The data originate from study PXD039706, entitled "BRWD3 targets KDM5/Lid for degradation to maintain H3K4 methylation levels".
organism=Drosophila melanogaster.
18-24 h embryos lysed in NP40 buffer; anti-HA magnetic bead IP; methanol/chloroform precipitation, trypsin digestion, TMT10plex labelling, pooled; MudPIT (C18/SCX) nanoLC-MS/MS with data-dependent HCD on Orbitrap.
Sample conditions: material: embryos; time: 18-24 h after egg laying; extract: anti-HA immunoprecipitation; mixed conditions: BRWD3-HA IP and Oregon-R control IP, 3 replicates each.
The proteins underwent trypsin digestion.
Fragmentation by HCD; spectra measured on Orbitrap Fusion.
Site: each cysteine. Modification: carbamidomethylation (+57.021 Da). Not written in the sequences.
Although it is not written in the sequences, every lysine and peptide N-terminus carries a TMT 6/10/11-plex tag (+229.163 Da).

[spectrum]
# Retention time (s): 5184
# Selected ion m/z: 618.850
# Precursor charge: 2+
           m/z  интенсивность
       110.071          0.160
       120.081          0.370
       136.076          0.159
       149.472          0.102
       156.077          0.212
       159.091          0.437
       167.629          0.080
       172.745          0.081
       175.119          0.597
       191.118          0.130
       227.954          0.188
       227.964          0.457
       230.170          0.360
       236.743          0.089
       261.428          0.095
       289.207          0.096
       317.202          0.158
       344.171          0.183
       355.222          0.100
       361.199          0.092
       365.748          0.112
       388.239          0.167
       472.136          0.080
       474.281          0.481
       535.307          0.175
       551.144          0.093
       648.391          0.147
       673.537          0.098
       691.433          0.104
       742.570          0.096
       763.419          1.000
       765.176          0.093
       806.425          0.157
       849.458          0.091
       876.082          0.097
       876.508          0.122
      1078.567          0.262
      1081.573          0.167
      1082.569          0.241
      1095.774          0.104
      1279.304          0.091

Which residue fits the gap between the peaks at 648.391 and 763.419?
The interval measures 115.028 and matches aspartate (D), residue mass 115.027.

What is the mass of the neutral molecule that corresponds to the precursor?
By the relation M = (m/z − 1.00728) × 2, M is 1235.685 Da.

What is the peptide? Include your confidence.
SAFLDIWR
Assignment confidence: 99%

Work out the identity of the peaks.
120.081: imm F, 159.091: imm W, 175.119: y1, 230.170: tag ion, 289.207: a1, 317.202: b1, 344.171: y2-NH3, 361.199: y2, 388.239: b2, 474.281: y3, 535.307: b3, 648.391: b4, 763.419: b5, 849.458: y6, 876.508: b6

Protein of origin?
Apolipoprotein lipid transfer particle (Apoltp, Q7KTG2), residues 3256 to 3263.

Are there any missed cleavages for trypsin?
None present.

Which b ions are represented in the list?
b1, b2, b3, b4, b5 and b6.